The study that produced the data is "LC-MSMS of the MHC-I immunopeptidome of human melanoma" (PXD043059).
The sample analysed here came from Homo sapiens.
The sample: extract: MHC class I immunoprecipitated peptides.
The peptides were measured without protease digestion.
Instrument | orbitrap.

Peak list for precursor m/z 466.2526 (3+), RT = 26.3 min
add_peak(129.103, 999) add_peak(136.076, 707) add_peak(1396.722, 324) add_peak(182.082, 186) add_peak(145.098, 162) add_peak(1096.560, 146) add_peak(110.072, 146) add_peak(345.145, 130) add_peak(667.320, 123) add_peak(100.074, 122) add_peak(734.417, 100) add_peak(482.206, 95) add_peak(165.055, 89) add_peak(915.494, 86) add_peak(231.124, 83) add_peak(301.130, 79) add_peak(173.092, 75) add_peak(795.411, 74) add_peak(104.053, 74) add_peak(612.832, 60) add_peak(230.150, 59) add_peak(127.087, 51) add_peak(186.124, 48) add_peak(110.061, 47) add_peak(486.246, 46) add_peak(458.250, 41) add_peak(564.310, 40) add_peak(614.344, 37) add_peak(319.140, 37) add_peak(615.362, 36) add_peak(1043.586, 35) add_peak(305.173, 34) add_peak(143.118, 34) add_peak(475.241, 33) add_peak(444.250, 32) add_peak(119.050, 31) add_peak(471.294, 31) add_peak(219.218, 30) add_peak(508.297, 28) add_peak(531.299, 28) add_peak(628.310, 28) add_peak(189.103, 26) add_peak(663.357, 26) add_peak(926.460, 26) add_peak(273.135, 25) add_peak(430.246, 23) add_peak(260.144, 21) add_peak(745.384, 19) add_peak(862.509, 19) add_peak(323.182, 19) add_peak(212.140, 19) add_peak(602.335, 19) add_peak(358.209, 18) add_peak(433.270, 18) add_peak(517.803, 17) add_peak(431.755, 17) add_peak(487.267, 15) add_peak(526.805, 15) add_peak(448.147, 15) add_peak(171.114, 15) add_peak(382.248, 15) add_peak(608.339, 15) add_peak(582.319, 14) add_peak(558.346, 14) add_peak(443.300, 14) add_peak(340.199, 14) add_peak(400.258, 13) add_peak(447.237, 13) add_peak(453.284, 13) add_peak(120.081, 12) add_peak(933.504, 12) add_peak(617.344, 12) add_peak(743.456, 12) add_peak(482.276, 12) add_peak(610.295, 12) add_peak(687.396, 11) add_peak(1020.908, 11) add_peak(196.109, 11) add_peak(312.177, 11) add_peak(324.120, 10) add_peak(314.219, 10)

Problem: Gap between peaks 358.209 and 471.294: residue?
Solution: The residue matching the gap of 113.085 is leucine or isoleucine (L/I), residue mass 113.084.

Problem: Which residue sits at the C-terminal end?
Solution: Y (tyrosine).

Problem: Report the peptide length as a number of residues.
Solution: 12 residues.

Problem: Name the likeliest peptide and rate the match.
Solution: ATKGLMKGKHYY [confident]

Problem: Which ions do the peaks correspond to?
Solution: 104.053 = imm(M), 110.072 = imm(H), 136.076 = imm(Y), 143.118 = int GL-28, 145.098 = a2, 171.114 = int GL, 173.092 = b2, 182.082 = y1, 186.124 = int KG, 212.140 = int TK-18, 230.150 = int TK, 260.144 = int MK, 273.135 = int HY-28, 301.130 = int HY, 314.219 = int KGK, 323.182 = int GKH, 340.199 = b4-18, 345.145 = y2, 358.209 = b4, 400.258 = int TKGL, 430.246 = int KGLM, 443.300 = a5, 453.284 = b5-18, 471.294 = b5, 482.206 = y3, 486.246 = int GKHY, 517.803 = b10-18^2+, 526.805 = b10^2+, 602.335 = b6, 608.339 = b11^2+, 610.295 = y4, 612.832 = y10^2+, 663.357 = y11^2+, 667.320 = y5, 795.411 = y6, 926.460 = y7, 1096.560 = y9